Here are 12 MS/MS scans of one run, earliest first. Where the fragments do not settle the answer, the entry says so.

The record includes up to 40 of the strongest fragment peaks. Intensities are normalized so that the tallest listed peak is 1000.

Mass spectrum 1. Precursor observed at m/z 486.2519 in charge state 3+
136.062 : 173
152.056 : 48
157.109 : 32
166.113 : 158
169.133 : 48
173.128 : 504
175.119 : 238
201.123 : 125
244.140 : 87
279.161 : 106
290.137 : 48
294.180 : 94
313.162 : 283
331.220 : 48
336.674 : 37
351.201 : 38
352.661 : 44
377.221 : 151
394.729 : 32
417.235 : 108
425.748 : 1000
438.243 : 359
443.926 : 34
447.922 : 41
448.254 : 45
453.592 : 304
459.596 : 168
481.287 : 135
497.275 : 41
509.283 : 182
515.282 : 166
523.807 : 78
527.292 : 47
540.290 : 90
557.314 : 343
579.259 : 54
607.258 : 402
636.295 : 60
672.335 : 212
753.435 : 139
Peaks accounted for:
175.12,y1
331.22,y2
166.11,y2(2+)
557.31,y4
279.16,y4(2+)
753.44,y6
377.22,y6(2+)
425.75,y7(2+)
523.81,y9(2+)
244.14,b2
607.26,b5
352.66,b6(2+)
157.11,y1-18
540.29,y4-17
417.24,y7-17(2+)
313.16,b3-98
509.28,b5-98
453.59,parent-98(3+)
294.18,int PVP
Putative IDs:
- RSS(ph)PVPPVPERR (98%)
Protein: Protein FAM83H (FAM83H, Q6ZRV2)
Residues: 923-934
Organism: Homo sapiens

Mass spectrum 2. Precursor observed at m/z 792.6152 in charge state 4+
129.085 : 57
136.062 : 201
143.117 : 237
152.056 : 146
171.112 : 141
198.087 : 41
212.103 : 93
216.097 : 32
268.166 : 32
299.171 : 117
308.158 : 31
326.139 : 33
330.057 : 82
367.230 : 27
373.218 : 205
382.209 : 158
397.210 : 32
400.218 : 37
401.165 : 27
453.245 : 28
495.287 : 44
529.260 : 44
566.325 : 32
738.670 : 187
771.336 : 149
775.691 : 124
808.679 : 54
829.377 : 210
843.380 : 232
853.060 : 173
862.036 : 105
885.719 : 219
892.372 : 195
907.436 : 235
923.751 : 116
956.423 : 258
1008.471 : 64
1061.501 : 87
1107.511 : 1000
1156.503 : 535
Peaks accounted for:
373.22,y3
892.37,y15(2+)
956.42,y16(2+)
1156.50,y20(2+)
771.34,y20(3+)
862.04,y23(3+)
885.72,y24(3+)
171.11,b2
299.17,b3
400.22,b4
843.38,y15-98(2+)
907.44,y16-98(2+)
1107.51,y20-98(2+)
382.21,b4-18
495.29,b5-18
566.33,b6-18
143.12,a2
198.09,int SQ-18
216.10,int SQ
401.17,int PTSD
529.26,int PTSDK
Putative IDs:
- AVQTLAGSQPTSDKPSQRPSESTNC(cam)S(ph)PTR (60%)
- AVQTLAGSQPTSDKPSQRPSES(ph)TNC(cam)SPTR (10%)
- AVQTLAGSQPTSDKPSQRPSEST(ph)NC(cam)SPTR (5%)
- AVQTLAGSQPTSDKPSQRPS(ph)ESTNC(cam)SPTR (5%)
- anything else (20%)
The peaks do not settle the modification site.
Protein: Histone-lysine N-methyltransferase ASH1L (ASH1L, Q9NR48)
Residues: 1656-1684
Organism: Homo sapiens

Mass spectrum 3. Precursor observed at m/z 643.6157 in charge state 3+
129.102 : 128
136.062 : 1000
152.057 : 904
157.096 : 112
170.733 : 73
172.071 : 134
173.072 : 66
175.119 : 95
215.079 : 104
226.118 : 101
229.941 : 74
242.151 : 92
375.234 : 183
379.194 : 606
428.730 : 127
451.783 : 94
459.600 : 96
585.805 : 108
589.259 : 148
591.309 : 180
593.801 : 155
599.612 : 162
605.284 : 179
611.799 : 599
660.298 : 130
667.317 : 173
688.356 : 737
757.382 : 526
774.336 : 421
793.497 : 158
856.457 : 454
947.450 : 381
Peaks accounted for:
175.12,y1
375.23,y3
591.31,y5
688.36,y6
589.26,b5
660.30,b6
774.34,b7
757.38,y7-98
379.19,y7-98(2+)
856.46,y8-98
428.73,y8-98(2+)
Putative IDs:
- ERESSANNSVS(ph)PSESLR (99%)
Protein: Transducin-like enhancer protein 3 (TLE3, Q04726)
Residues: 193-209
Organism: Homo sapiens

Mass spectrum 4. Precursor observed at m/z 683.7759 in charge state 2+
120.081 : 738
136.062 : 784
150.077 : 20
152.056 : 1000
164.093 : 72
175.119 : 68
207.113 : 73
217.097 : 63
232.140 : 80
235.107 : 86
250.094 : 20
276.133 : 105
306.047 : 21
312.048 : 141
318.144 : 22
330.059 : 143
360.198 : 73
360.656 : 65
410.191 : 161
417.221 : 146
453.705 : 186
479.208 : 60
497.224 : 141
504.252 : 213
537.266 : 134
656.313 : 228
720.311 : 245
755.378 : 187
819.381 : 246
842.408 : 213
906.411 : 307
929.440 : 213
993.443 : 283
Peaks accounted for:
175.12,y1
232.14,y2
360.20,y4
417.22,y5
504.25,y6
276.13,b3
720.31,y8-98
360.66,y8-98(2+)
819.38,y9-98
410.19,y9-98(2+)
906.41,y10-98
453.71,y10-98(2+)
993.44,y11-98
497.22,y11-98(2+)
207.11,int FS-28
217.10,int FS-18
235.11,int FS
120.08,imm F
Putative IDs:
- GAFSSVS(ph)M(ox)SGGAGR (99%)
Protein: Keratin, type II cytoskeletal 4 (KRT4, P19013)
Residues: 28-41
Organism: Homo sapiens

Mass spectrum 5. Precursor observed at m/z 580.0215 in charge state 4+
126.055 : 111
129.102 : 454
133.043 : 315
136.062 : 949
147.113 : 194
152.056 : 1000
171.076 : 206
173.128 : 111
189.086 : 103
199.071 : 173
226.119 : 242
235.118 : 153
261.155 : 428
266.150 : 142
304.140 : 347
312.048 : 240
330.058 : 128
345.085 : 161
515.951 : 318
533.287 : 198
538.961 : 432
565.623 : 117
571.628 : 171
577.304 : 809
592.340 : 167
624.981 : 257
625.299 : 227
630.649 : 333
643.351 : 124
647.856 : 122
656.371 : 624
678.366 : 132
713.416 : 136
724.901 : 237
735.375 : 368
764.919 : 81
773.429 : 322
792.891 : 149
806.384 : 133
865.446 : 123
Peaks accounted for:
147.11,y1
261.16,y2
713.42,y6
592.34,y10(2+)
656.37,y11(2+)
724.90,y12(2+)
773.43,y13(2+)
515.95,y13(3+)
571.63,y14(3+)
129.10,y1-18
647.86,y11-17(2+)
764.92,y13-17(2+)
865.45,y15-98(2+)
199.07,b2-18
189.09,a2
133.04,imm C(cam)
Putative IDs:
- ESLC(cam)DS(ph)PHQNLSRPLLENK (80%)
- ES(ph)LC(cam)DSPHQNLSRPLLENK (20%)
The peaks do not settle the modification site.
Protein: U2 snRNP-associated SURP motif-containing protein (U2SURP, O15042)
Residues: 62-80
Organism: Homo sapiens

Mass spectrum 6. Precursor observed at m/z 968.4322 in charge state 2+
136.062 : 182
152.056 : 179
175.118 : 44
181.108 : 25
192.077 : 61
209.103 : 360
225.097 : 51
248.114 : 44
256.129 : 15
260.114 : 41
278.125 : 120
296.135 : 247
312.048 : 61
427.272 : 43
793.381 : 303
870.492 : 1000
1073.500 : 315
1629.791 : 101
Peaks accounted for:
175.12,y1
793.38,y7
209.10,b2
296.14,b3
1073.50,y10-98
1629.79,y16-98
278.13,b3-18
181.11,a2
225.10,int HS
256.13,int SPA
Putative IDs:
- AHSPASTLPNS(ph)PGSTFER (85%)
- anything else (15%)
Protein: Collagen alpha-1(XVII) chain (COL17A1, Q9UMD9)
Residues: 83-100
Organism: Homo sapiens

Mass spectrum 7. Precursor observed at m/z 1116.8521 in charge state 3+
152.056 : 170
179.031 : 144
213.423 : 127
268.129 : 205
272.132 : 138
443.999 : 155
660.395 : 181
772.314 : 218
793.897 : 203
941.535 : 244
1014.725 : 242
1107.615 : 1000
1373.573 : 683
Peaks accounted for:
941.54,y9
272.13,b2
772.31,b7
1373.57,b13
1107.62,y11-98
Putative IDs:
- RDPSSNDINGGMEPTPSTVSTPS(ph)PSADLLGLR (55%)
- anything else (45%)

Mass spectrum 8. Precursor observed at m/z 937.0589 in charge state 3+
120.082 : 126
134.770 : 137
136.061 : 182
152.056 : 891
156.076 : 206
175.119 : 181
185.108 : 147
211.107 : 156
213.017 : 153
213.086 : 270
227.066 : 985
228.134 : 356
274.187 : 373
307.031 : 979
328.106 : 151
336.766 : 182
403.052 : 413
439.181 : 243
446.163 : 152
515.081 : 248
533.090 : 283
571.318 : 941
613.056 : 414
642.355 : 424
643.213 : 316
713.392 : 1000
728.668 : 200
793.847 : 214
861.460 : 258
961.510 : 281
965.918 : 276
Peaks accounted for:
175.12,y1
274.19,y2
571.32,y5
642.36,y6
713.39,y7
961.51,y9
228.13,b2
211.11,b2-17
439.18,int PDPE
120.08,imm F
Putative IDs:
- NLDPDPEPPS(ph)PDS(ph)PTETFAAPAEVR (60%)
- NLDPDPEPPS(ph)PDSPT(ph)ETFAAPAEVR (15%)
- NLDPDPEPPSPDS(ph)PT(ph)ETFAAPAEVR (10%)
- anything else (15%)
The peaks do not settle the modification site.
Protein: Spindlin interactor and repressor of chromatin-binding protein (SPINDOC, Q9BUA3)
Residues: 239-263
Organism: Homo sapiens

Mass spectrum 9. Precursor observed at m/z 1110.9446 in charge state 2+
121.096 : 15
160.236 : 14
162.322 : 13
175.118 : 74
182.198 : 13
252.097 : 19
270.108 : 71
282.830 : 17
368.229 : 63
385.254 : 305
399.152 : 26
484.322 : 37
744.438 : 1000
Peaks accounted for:
175.12,y1
385.25,y3
484.32,y4
744.44,y6
368.23,y3-17
270.11,b3-98
399.15,b4-98
Putative IDs:
- S(ph)EAEDEDDEDYVPYVPLR (85%)
- SEAEDEDDEDY(ph)VPYVPLR (5%)
The peaks do not settle the modification site.
Protein: Probable ATP-dependent RNA helicase DDX41 (DDX41, Q9UJV9)
Residues: 23-40
Organism: Homo sapiens

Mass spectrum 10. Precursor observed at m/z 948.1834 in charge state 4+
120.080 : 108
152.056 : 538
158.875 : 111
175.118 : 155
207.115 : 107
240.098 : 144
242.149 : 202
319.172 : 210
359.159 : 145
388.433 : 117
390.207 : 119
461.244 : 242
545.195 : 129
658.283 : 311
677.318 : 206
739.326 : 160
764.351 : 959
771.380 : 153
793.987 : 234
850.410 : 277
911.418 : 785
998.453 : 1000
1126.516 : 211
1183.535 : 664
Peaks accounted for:
175.12,y1
319.17,y3
390.21,y4
461.24,y5
677.32,y7
764.35,y8
911.42,y9
998.45,y10
1126.52,y11
1183.54,y12
359.16,b4-98
242.15,int IQ
658.28,int PMDSNL
120.08,imm F
Putative IDs:
- STST(ph)PNVHMVSTTAPMDSNLIQLTGQSFSTDAAGSR (30%)
- S(ph)TSTPNVHMVSTTAPMDSNLIQLTGQSFSTDAAGSR (15%)
- STS(ph)TPNVHMVSTTAPMDSNLIQLTGQSFSTDAAGSR (15%)
- STSTPNVHMVS(ph)TTAPMDSNLIQLTGQSFSTDAAGSR (10%)
- anything else (30%)
The peaks do not settle the modification site.

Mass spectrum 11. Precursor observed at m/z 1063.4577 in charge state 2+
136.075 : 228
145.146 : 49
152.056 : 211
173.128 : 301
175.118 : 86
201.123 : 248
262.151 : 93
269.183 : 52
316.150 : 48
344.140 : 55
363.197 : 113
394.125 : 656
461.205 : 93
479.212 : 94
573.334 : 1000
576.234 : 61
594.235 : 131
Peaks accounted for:
175.12,y1
262.15,y2
363.20,y3
573.33,y5
201.12,b2
479.21,b4
594.24,b5
461.21,b4-18
576.23,b5-18
173.13,a2
316.15,int DIS
394.13,int YDD
136.08,imm Y
Putative IDs:
- SIYDDISS(ph)PGLGST(ph)PLTSR (40%)
- SIYDDISS(ph)PGLGS(ph)TPLTSR (15%)
- SIYDDIS(ph)SPGLGST(ph)PLTSR (15%)
- SIYDDIS(ph)S(ph)PGLGSTPLTSR (10%)
- anything else (20%)
The peaks do not settle the modification site.

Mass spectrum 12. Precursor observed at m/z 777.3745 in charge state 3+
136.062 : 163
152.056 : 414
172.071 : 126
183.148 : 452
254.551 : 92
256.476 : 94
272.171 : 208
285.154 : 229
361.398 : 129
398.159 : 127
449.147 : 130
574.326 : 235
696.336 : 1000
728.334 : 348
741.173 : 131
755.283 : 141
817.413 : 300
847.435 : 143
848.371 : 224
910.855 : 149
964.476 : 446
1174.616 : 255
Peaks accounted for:
574.33,y5
817.41,y8
964.48,y9
1174.62,y11
847.44,y17-17(2+)
848.37,b9-98
Putative IDs:
- EPES(ph)PPASAPIPLFGADTIGQR (45%)
- EPESPPAS(ph)APIPLFGADTIGQR (15%)
- anything else (40%)
The peaks do not settle the modification site.

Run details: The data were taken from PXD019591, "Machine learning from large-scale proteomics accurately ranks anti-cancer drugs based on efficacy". Organism of origin: Homo sapiens. Sample conditions: material: cancer cell line. Enzymatic digestion was performed using trypsin. Analysis was carried out on Q Exactive Plus.